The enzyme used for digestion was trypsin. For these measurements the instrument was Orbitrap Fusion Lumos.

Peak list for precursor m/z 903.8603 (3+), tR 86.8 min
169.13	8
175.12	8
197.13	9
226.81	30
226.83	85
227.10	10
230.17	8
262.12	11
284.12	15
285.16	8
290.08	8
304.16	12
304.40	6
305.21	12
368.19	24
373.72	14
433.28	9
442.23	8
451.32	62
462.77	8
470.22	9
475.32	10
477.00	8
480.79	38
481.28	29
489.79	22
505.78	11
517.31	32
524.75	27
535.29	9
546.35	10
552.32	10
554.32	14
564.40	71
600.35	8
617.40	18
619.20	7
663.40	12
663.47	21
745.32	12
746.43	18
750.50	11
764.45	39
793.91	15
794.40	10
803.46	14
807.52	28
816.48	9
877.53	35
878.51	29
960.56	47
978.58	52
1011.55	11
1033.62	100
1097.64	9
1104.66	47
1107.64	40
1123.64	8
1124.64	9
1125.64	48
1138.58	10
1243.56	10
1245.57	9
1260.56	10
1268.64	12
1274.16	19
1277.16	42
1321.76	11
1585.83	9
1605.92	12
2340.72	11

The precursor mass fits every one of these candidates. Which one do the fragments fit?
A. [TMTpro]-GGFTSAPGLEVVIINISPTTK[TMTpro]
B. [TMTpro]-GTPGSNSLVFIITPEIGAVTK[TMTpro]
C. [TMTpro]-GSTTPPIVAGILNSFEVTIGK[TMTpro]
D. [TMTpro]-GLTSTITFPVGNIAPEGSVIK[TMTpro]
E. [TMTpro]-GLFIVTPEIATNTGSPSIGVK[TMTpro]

Answer: D ([TMTpro]-GLTSTITFPVGNIAPEGSVIK[TMTpro]).

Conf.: 0.99
Marked peaks: y1+ +K[TMTpro] = 451.32, y2+ +I = 564.40, y3+ +V = 663.47, y4+ +S = 750.50, y5+ +G = 807.52, y7+ +PE = 1033.62, y7++ = 517.31, y8+ +A = 1104.66, b2+ +[TMTpro]-GL = 475.32, b4+ +TS = 663.40, b5+ +T = 764.45, b6+ +I = 877.53, b7+ +T = 978.58, b8+ +F = 1125.64, b10+ +PV = 1321.76, b13+ +GNI = 1605.92, b5-H2O+ = 746.43, b7-H2O+ = 960.56, b8-H2O+ = 1107.64, a8+ = 1097.64, int PV-CO = 169.13, int PV = 197.13, int PE = 227.10, int PEG = 284.12, int GNI = 285.16, int PVGN = 368.19, int PEGSV = 470.22, int PVGNI = 481.28, int PVGNIA = 552.32, tag ion = 305.21